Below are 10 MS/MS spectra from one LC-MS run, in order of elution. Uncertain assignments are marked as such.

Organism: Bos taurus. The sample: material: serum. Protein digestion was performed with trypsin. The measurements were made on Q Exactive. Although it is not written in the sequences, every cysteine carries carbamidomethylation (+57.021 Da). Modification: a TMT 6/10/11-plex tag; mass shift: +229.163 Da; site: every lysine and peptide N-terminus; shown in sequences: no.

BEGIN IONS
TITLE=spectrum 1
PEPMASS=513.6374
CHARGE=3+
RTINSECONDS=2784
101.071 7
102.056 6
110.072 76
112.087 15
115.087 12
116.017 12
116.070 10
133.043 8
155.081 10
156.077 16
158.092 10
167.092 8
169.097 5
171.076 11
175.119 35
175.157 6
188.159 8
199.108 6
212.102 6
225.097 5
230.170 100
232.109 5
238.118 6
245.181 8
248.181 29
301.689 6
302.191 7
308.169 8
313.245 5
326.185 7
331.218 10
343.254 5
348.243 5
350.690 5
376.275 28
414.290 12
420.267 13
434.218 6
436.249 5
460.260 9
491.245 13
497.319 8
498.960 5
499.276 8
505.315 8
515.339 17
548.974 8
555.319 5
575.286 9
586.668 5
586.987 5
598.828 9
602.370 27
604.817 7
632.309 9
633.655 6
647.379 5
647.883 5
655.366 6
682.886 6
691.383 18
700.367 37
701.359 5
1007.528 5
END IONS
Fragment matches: 101.071 (Q immonium) | 112.087 (R-NH3 immonium) | 158.092 (y1-NH3+) | 175.119 (y1+) | 230.170 (intact tag) | 343.254 (b1+) | 350.690 (y7++) | 414.290 (b2+) | 420.267 (b6++) | 515.339 (b3+) | 598.828 (y12++) | 647.379 (b11++) | 647.883 (b11++ 13C) | 682.886 (b12++) | 700.367 (y7+) | 1007.528 (y10-NH3+)
ID: LATPARPGATQAR
Certainty: 0.70

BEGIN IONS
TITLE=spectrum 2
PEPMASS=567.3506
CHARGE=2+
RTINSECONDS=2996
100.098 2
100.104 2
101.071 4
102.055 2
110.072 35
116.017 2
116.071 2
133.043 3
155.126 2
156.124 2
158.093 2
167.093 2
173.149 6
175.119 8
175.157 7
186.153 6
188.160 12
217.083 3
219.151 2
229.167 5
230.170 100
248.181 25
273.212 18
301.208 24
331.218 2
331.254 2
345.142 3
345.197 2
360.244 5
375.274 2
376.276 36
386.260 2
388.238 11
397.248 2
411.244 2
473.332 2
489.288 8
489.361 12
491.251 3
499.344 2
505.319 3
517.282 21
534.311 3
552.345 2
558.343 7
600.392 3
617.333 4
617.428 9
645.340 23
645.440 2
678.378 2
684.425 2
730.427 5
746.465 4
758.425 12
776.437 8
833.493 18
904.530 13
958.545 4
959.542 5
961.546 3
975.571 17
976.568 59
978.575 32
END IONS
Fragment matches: 230.170 (intact tag) | 273.212 (a1+) | 301.208 (b1+) | 360.244 (a2+) | 376.276 (y1+) | 388.238 (b2+) | 473.332 (y2+) | 489.288 (b3+) | 558.343 (precursor-H2O++) | 730.427 (a6+) | 746.465 (y5+) | 758.425 (b6+) | 833.493 (y6+)
ID: ASTTAPK
Certainty: 0.30

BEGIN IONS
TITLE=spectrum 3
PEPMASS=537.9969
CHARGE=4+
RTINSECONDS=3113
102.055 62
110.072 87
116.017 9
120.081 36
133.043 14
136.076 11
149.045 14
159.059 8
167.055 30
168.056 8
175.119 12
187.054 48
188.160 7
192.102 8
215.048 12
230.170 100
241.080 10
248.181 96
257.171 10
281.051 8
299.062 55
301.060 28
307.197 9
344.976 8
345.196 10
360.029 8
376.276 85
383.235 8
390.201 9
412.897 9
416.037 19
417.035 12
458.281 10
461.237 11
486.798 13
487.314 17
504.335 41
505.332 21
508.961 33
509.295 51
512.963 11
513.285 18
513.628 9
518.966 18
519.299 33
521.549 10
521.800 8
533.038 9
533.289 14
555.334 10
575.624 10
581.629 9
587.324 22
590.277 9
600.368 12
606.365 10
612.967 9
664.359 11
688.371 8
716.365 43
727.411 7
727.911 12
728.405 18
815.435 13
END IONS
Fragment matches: no assignments
ID: no peptide assigned

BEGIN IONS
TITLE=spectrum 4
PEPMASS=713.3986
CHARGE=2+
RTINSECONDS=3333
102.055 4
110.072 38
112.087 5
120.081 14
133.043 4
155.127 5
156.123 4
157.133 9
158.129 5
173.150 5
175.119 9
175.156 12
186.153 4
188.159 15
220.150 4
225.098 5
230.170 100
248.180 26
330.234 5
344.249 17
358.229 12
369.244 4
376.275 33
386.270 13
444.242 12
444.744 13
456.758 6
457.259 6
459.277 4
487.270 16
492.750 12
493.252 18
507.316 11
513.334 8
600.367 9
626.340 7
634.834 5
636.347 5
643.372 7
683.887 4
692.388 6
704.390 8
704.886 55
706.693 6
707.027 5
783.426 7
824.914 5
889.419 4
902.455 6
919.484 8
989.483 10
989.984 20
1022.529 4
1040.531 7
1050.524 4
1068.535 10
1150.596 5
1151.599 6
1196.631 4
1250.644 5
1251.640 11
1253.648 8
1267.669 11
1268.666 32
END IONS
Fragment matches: 102.055 (E immonium) | 112.087 (R-NH3 immonium) | 120.081 (F immonium) | 230.170 (intact tag) | 376.275 (y1+) | 386.270 (b1+) | 507.316 (y2+) | 626.340 (b3-NH3+) | 643.372 (b3+) | 704.390 (precursor-H2O++) | 704.886 (precursor-NH3++) | 783.426 (y4+) | 902.455 (b5-NH3+) | 919.484 (b5+) | 1022.529 (a6+) | 1040.531 (y6+) | 1050.524 (b6+)
ID: RQEFEMK
Certainty: 0.98
Formula: C57[13C]8H106N14[15N]2O17S | Share of listed intensity explained: 40% | Bond coverage: 4 of 6 | From protein: Alpha-2-macroglobulin (A2M, Q7SIH1) | Taxon: Bos taurus

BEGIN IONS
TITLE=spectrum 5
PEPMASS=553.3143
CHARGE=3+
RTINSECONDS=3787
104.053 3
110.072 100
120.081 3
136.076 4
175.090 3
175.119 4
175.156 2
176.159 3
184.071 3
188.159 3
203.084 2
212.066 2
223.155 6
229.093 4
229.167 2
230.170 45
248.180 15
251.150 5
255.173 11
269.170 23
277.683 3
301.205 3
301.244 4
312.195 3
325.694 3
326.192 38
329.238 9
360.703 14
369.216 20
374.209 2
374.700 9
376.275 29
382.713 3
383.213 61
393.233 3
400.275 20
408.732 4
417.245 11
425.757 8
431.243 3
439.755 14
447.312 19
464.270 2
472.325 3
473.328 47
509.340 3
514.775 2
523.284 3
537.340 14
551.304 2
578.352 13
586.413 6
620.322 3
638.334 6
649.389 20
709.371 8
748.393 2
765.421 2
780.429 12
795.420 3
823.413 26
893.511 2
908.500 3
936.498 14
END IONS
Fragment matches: 104.053 (M immonium) | 110.072 (H immonium) | 175.090 (internal-MA-CO) | 203.084 (internal-MA) | 229.093 (internal-NN) | 230.170 (intact tag) | 269.170 (b3++) | 301.244 (a1+) | 326.192 (b4++) | 329.238 (b1+) | 374.209 (b5-H2O++) | 374.700 (b5-NH3++) | 376.275 (y1+) | 383.213 (b5++) | 400.275 (b2+) | 431.243 (b6-NH3++) | 439.755 (b6++) | 447.312 (y2+) | 509.340 (a3+) | 537.340 (b3+) | 578.352 (y3+) | 649.389 (y4+) | 748.393 (b5-NH3+) | 765.421 (b5+) | 780.429 (y5+) | 893.511 (y6+)
ID: VAHNNLMAMAK
Certainty: 0.99
Formula: C66[13C]8H126N18[15N]2O18S2 | Share of listed intensity explained: 63% | Bond coverage: 10 of 10

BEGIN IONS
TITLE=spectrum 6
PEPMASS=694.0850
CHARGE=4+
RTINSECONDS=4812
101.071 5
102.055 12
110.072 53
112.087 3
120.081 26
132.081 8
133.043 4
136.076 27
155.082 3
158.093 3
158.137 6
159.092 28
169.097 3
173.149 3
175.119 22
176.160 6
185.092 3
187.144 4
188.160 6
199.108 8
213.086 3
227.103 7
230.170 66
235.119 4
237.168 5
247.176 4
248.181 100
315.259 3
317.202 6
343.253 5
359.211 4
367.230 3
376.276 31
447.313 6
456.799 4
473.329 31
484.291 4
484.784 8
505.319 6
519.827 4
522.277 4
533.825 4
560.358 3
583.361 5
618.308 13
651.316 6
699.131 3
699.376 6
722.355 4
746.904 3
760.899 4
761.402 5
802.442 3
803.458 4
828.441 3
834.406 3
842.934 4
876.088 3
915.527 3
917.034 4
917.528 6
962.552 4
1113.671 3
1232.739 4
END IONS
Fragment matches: no assignments
ID: no confident match

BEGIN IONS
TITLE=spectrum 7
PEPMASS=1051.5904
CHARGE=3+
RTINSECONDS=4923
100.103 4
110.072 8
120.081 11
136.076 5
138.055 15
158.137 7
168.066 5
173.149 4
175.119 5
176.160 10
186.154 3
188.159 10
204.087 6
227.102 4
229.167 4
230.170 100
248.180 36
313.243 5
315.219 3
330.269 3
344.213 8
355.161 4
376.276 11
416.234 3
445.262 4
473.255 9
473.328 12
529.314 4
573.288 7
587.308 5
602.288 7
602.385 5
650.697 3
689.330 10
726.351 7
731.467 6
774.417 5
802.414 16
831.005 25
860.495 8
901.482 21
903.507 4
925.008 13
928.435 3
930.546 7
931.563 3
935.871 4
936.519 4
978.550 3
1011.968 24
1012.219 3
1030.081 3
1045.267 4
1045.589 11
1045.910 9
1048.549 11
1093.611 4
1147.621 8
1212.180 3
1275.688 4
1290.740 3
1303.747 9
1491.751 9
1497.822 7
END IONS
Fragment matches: no assignments
ID: none found

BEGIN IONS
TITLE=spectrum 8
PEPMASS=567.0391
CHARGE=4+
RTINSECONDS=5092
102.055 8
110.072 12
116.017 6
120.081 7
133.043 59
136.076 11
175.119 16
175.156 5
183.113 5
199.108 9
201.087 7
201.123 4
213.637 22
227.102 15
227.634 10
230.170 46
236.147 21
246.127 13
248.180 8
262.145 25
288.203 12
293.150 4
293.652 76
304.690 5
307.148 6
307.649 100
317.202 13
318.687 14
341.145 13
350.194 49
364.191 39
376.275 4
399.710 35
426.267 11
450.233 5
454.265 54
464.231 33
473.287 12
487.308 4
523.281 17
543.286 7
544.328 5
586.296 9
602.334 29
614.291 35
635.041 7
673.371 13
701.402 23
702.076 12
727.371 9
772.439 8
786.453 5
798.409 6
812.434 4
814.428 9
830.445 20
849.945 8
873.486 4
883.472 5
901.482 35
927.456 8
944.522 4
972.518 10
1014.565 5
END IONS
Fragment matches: no assignments
ID: no reliable match

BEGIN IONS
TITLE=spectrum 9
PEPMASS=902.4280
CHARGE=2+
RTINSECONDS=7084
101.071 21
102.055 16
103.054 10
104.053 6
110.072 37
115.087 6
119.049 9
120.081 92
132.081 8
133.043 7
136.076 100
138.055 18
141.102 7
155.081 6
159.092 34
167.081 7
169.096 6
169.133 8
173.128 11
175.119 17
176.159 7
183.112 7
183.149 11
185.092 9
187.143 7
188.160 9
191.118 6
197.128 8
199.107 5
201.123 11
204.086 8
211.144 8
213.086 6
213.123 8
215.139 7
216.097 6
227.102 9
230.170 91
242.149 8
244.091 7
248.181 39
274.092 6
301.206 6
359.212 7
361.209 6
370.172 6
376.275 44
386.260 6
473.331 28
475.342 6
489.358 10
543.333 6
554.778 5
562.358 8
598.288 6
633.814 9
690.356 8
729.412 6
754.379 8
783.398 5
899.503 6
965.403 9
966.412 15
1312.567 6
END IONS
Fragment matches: no assignments
ID: unknown

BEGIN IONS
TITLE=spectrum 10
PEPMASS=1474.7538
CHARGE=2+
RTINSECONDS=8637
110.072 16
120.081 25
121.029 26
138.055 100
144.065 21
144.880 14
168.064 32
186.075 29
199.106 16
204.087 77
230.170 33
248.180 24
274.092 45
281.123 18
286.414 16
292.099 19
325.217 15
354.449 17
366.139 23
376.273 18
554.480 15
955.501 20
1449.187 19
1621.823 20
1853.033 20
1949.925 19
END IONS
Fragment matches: no assignments
ID: unassigned